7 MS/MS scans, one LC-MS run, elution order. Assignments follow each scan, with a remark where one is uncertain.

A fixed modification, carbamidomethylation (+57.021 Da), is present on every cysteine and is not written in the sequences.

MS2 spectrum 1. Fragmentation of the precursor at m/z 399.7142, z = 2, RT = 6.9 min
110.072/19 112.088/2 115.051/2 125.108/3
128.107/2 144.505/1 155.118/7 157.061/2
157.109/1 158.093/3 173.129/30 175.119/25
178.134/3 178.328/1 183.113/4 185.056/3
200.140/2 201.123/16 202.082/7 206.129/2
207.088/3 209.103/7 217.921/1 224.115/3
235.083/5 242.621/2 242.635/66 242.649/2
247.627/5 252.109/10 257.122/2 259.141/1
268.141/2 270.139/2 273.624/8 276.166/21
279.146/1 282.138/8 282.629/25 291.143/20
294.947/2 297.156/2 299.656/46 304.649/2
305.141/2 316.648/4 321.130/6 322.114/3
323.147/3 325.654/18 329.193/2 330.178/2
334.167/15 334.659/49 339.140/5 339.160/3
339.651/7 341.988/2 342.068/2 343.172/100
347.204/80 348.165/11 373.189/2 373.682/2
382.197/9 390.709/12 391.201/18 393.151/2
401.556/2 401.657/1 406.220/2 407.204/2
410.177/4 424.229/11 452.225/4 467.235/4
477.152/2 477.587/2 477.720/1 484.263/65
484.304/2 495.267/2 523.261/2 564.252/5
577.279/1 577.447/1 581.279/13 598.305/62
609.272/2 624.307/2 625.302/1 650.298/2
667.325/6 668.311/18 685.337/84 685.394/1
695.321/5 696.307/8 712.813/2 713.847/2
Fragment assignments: 175.119 (y1+); 276.166 (y2+); 347.204 (y3+); 484.263 (y4+); 242.635 (y4++); 598.305 (y5+); 299.656 (y5++); 685.337 (y6+); 343.172 (y6++); 201.123 (b2+); 452.225 (b4+); 523.261 (b5+); 624.307 (b6+); 157.109 (y1-H2O+); 158.093 (y1-NH3+); 259.141 (y2-NH3+); 329.193 (y3-H2O+); 330.178 (y3-NH3+); 467.235 (y4-NH3+); 581.279 (y5-NH3+); 291.143 (y5-NH3++); 667.325 (y6-H2O+); 668.311 (y6-NH3+); 334.167 (y6-H2O++); 334.659 (y6-NH3++); 183.113 (b2-H2O+); 297.156 (b3-H2O+); 173.129 (a2+); 424.229 (a4+); 495.267 (a5+); 390.709 (parent-H2O++); 391.201 (parent-NH3++); 202.082 (internal SN); 209.103 (internal HA); 224.115 (internal NH-CO); 252.109 (internal NH); 321.130 (internal SNH-H2O); 323.147 (internal NHA); 339.140 (internal SNH); 410.177 (internal SNHA); 110.072 (H immonium); 112.088 (R-NH3 immonium)
Proposed peptide: LSNHATR
Probability correct: 99%

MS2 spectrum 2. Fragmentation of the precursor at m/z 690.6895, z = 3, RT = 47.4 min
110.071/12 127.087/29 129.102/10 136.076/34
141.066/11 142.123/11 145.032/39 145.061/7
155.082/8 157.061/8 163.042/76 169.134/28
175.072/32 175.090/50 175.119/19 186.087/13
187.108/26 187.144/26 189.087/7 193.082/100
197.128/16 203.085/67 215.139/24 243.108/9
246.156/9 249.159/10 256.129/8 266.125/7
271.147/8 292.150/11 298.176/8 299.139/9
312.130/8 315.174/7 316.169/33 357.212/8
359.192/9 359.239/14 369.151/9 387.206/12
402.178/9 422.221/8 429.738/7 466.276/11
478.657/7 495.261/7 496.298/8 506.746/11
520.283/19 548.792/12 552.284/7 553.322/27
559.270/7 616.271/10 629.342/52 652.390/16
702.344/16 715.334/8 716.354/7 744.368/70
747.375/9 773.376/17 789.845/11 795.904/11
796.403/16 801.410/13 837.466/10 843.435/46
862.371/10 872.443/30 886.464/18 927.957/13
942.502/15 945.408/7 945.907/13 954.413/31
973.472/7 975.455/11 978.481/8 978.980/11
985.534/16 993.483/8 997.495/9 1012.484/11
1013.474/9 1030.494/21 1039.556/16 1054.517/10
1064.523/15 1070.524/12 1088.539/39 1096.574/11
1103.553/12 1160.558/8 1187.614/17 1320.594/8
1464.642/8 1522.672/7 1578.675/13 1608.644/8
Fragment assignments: 466.276 (y3+); 629.342 (y4+); 315.174 (y4++); 843.435 (y6+); 422.221 (y6++); 942.502 (y7+); 1039.556 (y8+); 520.283 (y8++); 1096.574 (y9+); 548.792 (y9++); 795.904 (y13++); 927.957 (y15++); 978.481 (y16++); 215.139 (b2+); 744.368 (b6+); 973.472 (b8+); 1030.494 (b9+); 129.102 (y1-H2O+); 197.128 (b2-H2O+); 298.176 (b3-H2O+); 1012.484 (b9-H2O+); 1013.474 (b9-NH3+); 506.746 (b9-H2O++); 187.144 (a2+); 256.129 (internal TGP); 402.178 (internal TYH); 110.071 (H immonium); 136.076 (Y immonium); 796.403 (y13++ iso1); 978.980 (y16++ iso1)
Proposed peptide: LTTYHQQTGPVVDYYRK at M+1
Probability correct: 99%

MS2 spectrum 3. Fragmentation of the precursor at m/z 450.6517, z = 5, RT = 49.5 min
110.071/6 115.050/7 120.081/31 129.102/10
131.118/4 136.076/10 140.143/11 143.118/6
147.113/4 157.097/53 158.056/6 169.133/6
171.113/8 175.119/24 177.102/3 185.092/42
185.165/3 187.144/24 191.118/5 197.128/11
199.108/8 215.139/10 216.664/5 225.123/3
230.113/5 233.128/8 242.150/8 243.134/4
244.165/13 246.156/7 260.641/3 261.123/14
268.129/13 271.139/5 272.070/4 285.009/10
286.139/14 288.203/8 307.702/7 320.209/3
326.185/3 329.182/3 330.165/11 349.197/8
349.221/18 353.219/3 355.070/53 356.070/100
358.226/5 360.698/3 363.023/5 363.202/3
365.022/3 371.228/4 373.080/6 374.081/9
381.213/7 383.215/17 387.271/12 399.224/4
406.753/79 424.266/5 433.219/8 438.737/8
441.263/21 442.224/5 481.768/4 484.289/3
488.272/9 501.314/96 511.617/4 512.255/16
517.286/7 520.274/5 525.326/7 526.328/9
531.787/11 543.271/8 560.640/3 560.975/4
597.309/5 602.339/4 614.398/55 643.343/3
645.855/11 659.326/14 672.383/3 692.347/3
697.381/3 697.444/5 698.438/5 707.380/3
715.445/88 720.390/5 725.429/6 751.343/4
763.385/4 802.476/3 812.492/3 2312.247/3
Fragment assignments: 175.119 (y1+); 246.156 (y2+); 383.215 (y3+); 520.274 (y4+); 260.641 (y4++); 720.390 (y6+); 360.698 (y6++); 481.768 (y7++); 517.286 (y8++); 602.339 (y10++); 645.855 (y11++); 511.617 (y12+++); 560.640 (y13+++); 242.150 (b2+); 225.123 (b2-NH3+); 110.071 (H immonium); 120.081 (F immonium); 560.975 (y13+++ iso1)
Proposed peptide: LQTQVFK[GG]SGLAK[GG]SIHHAR
Probability correct: 35%

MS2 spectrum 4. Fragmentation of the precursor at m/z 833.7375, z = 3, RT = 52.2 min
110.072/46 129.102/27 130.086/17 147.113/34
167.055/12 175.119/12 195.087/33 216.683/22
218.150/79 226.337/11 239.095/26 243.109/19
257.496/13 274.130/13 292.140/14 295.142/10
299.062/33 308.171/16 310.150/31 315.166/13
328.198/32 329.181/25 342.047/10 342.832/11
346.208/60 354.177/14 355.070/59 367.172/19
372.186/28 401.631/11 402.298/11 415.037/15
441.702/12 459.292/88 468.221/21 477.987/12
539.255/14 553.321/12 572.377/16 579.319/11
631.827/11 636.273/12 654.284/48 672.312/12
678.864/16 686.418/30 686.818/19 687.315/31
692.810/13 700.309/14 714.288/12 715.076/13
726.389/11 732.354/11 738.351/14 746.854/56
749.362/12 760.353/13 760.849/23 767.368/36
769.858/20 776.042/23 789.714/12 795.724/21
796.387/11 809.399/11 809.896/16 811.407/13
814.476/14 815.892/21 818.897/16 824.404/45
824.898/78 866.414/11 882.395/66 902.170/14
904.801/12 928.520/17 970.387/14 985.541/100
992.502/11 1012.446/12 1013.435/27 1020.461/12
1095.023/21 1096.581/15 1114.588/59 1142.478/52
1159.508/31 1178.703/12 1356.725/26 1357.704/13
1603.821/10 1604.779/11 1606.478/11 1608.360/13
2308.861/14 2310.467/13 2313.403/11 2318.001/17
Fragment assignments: 147.113 (y1+); 218.150 (y2+); 346.208 (y3+); 459.292 (y4+); 572.377 (y5+); 686.418 (y6+); 814.476 (y7+); 928.520 (y8+); 985.541 (y9+); 1114.588 (y10+); 1356.725 (y11+); 678.864 (y11++); 866.414 (y14++); 1095.023 (y19++); 776.042 (y20+++); 310.150 (b3+); 367.172 (b4+); 468.221 (b5+); 539.255 (b6+); 654.284 (b7+); 767.368 (b8+); 882.395 (b9+); 441.702 (b9++); 1013.435 (b10+); 1142.478 (b11+); 692.810 (b12++); 1020.461 (b18++); 129.102 (y1-H2O+); 130.086 (y1-NH3+); 328.198 (y3-H2O+); 329.181 (y3-NH3+); 1096.581 (y10-H2O+); 292.140 (b3-H2O+); 636.273 (b7-H2O+); 749.362 (b8-H2O+); 195.087 (internal HG); 243.109 (internal NQ); 354.177 (internal EK[GG]-H2O); 372.186 (internal EK[GG]); 110.072 (H immonium)
Proposed peptide: ATHGTADIDMEK[GG]EGNQNILQAK at M+1
Probability correct: 99%

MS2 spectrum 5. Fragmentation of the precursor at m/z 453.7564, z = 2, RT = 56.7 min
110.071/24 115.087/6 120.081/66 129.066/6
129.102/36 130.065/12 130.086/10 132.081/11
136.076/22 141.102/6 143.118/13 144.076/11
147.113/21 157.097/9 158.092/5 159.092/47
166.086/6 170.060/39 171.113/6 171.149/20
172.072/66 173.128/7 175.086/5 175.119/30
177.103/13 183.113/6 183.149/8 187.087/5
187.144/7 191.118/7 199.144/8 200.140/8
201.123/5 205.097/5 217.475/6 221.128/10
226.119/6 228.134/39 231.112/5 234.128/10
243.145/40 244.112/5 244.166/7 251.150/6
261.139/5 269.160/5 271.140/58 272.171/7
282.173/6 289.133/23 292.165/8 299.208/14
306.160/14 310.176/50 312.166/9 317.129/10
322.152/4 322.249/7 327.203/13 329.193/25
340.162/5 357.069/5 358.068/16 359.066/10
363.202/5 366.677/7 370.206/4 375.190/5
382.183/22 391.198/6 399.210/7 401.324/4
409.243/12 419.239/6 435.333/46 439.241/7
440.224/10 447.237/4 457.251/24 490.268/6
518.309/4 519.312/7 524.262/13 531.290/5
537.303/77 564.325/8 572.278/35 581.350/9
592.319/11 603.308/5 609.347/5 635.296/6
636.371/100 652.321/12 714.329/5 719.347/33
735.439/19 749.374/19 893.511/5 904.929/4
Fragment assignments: 147.113 (y1+); 310.176 (y2+); 409.243 (y3+); 537.303 (y5+); 636.371 (y6+); 735.439 (y7+); 172.072 (b2+); 271.140 (b3+); 370.206 (b4+); 129.102 (y1-H2O+); 130.086 (y1-NH3+); 292.165 (y2-H2O+); 144.076 (a2+); 243.145 (a3+); 228.134 (internal VGA); 327.203 (internal AVVG); 391.198 (internal GAVY); 136.076 (Y immonium)
Proposed peptide: [Carbamyl]-GAVVGAVYK
Probability correct: 85%

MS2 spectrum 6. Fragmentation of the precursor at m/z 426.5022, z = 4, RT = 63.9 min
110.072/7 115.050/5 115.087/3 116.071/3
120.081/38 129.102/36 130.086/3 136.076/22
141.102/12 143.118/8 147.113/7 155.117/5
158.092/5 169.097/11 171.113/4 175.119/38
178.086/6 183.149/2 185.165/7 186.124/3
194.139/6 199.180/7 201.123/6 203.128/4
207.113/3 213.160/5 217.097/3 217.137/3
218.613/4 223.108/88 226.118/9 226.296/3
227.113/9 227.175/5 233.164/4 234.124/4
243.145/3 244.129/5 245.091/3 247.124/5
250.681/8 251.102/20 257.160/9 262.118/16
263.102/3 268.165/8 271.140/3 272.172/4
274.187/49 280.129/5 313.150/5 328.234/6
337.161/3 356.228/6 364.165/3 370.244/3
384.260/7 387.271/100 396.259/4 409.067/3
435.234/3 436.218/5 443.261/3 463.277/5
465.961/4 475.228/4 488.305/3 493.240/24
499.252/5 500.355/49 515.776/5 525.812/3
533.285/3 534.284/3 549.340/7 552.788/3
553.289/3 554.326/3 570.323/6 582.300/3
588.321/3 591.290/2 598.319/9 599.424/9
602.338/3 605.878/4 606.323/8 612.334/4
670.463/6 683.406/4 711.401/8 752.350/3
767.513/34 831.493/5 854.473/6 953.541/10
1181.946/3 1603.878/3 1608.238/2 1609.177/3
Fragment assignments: 175.119 (y1+); 274.187 (y2+); 387.271 (y3+); 194.139 (y3++); 500.355 (y4+); 250.681 (y4++); 599.424 (y5+); 670.463 (y6+); 767.513 (y7+); 384.260 (y7++); 549.340 (y10++); 605.878 (y11++); 251.102 (b2+); 493.240 (b3+); 247.124 (b3++); 606.323 (b4+); 552.788 (b9++); 158.092 (y1-NH3+); 257.160 (y2-NH3+); 370.244 (y3-NH3+); 475.228 (b3-H2O+); 223.108 (a2+); 141.102 (internal PA-CO); 143.118 (internal AV-CO); 169.097 (internal PA); 171.113 (internal AV); 185.165 (internal VL-CO); 199.180 (internal LL-CO); 201.123 (internal LS); 213.160 (internal VL); 227.175 (internal LL); 244.129 (internal DK); 268.165 (internal PAV); 328.234 (internal K[GG]L-CO); 356.228 (internal K[GG]L); 396.259 (internal KPAV); 443.261 (internal K[GG]LS); 136.076 (Y immonium); 553.289 (b9++ iso1)
Proposed peptide: SYK[GG]LSDKPAVLLVR
Probability correct: 99%

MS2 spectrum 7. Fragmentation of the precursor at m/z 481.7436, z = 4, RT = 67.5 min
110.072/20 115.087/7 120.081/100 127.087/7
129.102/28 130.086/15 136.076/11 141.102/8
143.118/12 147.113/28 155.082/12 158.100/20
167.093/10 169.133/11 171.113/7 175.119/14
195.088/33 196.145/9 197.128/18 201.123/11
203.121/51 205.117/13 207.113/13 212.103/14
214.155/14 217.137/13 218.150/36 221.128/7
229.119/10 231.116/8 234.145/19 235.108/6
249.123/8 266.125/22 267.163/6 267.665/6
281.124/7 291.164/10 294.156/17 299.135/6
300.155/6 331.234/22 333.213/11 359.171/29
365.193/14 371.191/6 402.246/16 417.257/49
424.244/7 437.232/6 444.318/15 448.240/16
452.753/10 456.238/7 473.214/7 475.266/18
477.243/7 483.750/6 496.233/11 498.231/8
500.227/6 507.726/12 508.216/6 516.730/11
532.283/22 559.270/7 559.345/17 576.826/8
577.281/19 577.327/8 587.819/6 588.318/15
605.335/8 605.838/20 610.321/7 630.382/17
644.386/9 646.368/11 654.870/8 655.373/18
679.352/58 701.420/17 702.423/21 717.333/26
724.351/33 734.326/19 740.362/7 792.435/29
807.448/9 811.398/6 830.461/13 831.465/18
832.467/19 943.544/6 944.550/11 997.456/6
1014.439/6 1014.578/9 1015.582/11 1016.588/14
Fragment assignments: 175.119 (y1+); 417.257 (y2+); 532.283 (y3+); 679.352 (y4+); 792.435 (y5+); 249.123 (b2+); 500.227 (b4+); 734.326 (b6+); 473.214 (b8++); 516.730 (b9++); 1014.439 (b9-H2O+); 507.726 (b9-H2O++); 508.216 (b9-NH3++); 221.128 (a2+); 281.124 (internal SPN-H2O); 299.135 (internal SPN); 110.072 (H immonium); 120.081 (F immonium)
Proposed peptide: FTNHFSPNSVIFDK[GG]R at M+1
Probability correct: 99%

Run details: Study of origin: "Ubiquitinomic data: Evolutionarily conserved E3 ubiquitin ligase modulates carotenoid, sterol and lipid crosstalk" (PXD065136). The analysed material came from Phaffia rhodozyma. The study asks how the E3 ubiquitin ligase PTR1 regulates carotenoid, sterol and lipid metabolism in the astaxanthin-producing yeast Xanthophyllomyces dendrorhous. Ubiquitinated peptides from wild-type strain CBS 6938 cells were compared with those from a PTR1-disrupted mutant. Experimental condition: strain: CBS 6938; genotype: wild type; material: cells; time: 12 h culture; extract: K-ε-GG ubiquitin remnant peptide enrichment. Peptides were produced with trypsin as the protease. The mass spectrometer used was Q Exactive HF-X, with HCD as the fragmentation method.